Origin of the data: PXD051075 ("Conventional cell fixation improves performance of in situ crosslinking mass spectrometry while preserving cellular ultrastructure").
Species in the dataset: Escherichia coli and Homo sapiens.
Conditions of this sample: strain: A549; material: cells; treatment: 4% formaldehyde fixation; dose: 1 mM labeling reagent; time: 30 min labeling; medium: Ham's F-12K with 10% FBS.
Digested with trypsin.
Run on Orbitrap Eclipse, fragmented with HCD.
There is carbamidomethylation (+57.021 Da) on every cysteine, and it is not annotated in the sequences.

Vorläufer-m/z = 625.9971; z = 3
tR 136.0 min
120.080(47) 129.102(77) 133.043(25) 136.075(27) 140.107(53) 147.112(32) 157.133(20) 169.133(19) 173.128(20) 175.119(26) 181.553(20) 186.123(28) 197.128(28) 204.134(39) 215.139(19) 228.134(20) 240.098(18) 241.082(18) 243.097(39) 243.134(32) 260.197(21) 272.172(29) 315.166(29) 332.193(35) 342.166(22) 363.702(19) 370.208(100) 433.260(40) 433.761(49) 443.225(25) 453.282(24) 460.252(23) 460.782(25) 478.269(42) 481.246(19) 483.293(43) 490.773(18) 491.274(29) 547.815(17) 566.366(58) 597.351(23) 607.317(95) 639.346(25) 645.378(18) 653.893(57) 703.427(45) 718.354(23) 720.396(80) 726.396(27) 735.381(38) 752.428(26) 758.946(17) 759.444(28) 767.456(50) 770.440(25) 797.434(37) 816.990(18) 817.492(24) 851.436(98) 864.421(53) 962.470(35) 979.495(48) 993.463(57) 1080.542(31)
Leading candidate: NAK(prop)ISSLLEEQFQQGK (confidence 90%)
Mods: propionylation on K3
Calculated monoisotopic mass: 1874.9738 Da
Bond coverage: 11 of 15
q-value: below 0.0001
From protein: Small ribosomal subunit protein eS8 (RPS8, P62241)
Residues whose order the peaks leave open: N1-K3, S5-L7
Annotation: 147.112 = y1 +K; 204.134 = y2 +G; 332.193 = y3 +Q; 460.252 = y4 +Q; 607.317 = y5 +F; 735.381 = y6 +Q; 864.421 = y7 +E; 993.463 = y8 +E; 370.208 = b3 +NAK(prop); 483.293 = b4 +I; 770.440 = b7 +SSL; 129.102 = y1-H2O; 186.123 = y2-H2O; 315.166 = y3-NH3; 443.225 = y4-NH3; 718.354 = y6-NH3; 639.346 = b6-H2O; 752.428 = b7-H2O; 433.260 = b8-H2O^2; 120.080 = Imm-F